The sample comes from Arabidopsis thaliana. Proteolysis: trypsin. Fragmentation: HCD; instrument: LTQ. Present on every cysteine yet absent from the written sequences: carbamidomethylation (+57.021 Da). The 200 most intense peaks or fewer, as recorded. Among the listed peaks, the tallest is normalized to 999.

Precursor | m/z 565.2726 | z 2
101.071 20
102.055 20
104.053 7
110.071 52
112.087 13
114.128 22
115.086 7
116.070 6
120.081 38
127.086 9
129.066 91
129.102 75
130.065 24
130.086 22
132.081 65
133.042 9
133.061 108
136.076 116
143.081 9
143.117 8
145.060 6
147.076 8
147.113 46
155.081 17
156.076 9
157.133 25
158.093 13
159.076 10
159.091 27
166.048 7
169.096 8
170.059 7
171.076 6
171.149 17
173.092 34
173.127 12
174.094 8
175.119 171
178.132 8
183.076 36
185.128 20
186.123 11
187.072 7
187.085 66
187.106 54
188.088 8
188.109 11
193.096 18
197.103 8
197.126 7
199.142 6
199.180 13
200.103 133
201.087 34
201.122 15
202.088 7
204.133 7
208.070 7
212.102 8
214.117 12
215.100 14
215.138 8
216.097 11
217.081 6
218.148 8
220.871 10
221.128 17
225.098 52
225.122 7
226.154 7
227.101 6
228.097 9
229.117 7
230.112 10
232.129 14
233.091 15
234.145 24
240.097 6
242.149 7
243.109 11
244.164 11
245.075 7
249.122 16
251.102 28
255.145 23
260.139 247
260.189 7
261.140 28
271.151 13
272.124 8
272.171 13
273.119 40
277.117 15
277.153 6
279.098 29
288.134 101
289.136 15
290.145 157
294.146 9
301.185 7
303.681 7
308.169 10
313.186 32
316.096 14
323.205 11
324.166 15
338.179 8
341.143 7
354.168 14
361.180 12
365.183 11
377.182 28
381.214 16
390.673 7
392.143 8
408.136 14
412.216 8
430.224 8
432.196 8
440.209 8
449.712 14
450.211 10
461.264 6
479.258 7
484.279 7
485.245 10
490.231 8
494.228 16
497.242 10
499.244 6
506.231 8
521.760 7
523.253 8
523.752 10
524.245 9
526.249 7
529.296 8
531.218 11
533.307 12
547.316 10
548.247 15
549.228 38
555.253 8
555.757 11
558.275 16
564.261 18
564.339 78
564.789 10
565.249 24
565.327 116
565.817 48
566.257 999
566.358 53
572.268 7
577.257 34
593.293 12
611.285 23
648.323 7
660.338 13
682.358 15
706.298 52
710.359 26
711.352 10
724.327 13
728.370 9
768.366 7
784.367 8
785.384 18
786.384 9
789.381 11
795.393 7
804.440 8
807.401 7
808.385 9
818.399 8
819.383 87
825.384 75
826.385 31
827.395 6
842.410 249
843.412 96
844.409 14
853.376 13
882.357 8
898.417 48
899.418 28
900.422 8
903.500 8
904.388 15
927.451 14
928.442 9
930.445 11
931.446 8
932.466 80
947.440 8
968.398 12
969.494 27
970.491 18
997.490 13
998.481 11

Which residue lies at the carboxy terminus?
N, that is, asparagine.

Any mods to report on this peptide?
The answer is no.

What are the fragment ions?
133.061 [y1 +N] | 232.129 [y2 +V] | 572.268 [y5 +PEN] | 728.370 [y6 +R] | 785.384 [y7 +G] | 842.410 [y8 +G] | 288.134 [b2 +TW] | 558.275 [b5 +GGR] | 784.367 [b7 +PE] | 898.417 [b8 +N] | 449.712 [b8^2+] | 997.490 [b9 +V] | 499.244 [b9^2+] | 214.117 [y2-18] | 215.100 [y2-17] | 710.359 [y6-18] | 768.366 [y7-17] | 825.384 [y8-17] | 506.231 [y9-17^2+] | 260.139 [a2] | 969.494 [a9] | 271.151 [int(GGR)] | 341.143 [int(PEN)] | 102.055 [E immonium] | 112.087 [R-17 immonium] | 159.091 [W immonium] | 261.140 [a2 iso1] | 289.136 [b2 iso1] | 450.211 [b8^2+ iso1] | 786.384 [y7 iso1] | 826.385 [y8-17 iso1] | 827.395 [y8-17 iso2] | 843.412 [y8 iso1] | 844.409 [y8 iso2] | 899.418 [b8 iso1] | 900.422 [b8 iso2] | 970.491 [a9 iso1]

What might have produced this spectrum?
TWGGRPENVN
Probability: 95%

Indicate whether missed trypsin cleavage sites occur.
None were missed.

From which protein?
Fructose-bisphosphate aldolase 2, chloroplastic (FBA2, Q944G9), residues 348 to 357; number of other genes with the same peptide: 1.